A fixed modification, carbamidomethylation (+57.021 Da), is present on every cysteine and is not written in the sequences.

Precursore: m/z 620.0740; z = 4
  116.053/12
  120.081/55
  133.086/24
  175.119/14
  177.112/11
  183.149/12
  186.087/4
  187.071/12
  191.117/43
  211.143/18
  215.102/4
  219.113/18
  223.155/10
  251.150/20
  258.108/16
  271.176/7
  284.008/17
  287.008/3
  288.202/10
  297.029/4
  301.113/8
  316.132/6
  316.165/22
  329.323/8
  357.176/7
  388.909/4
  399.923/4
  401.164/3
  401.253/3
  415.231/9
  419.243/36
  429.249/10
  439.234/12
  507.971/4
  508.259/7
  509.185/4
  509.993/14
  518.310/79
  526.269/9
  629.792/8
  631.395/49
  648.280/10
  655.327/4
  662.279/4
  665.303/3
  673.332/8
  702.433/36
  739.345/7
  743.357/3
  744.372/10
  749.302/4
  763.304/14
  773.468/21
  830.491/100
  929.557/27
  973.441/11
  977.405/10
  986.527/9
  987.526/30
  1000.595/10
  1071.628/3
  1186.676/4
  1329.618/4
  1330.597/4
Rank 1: AFPLPMSFGQDVDAAVGAALVMLR with an M+1 precursor (probable, 90%)
Bonds covered: 15 of 23 | Source protein: Sedoheptulokinase (SHPK, Q9UHJ6) | Precursor neutral mass: 2476.267 Da (M+1 peak) | Stretches of unproven order: A1-F2, P5-S7, F8-D13
Peak identities: 120.081 [Imm-F] | 175.119 [y1] | 183.149 [int. PL-CO] | 186.087 [int. GQ] | 187.071 [int. DA] | 191.117 [a2] | 211.143 [int. PL] | 215.102 [int. DV] | 219.113 [b2] | 258.108 [int. DAA] | 271.176 [y2-NH3] | 288.202 [y2] | 301.113 [int. GQD] | 316.132 [int. PMS] | 316.165 [b3] | 357.176 [int. VDAA] | 401.164 [int. DVDA] | 401.253 [a4] | 419.243 [y3] | 429.249 [b4] | 439.234 [int. PLPM] | 518.310 [y4] | 526.269 [int. PLPMS] | 631.395 [y5] | 648.280 [int. PMSFGQ] | 673.332 [int. PLPMSF] | 702.433 [y6] | 744.372 [b7] | 773.468 [y7] | 830.491 [y8] | 929.557 [y9] | 1000.595 [y10] | 1071.628 [y11]

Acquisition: Organism of origin: Homo sapiens. Protein digestion was performed with trypsin. MS/MS fragmentation: HCD.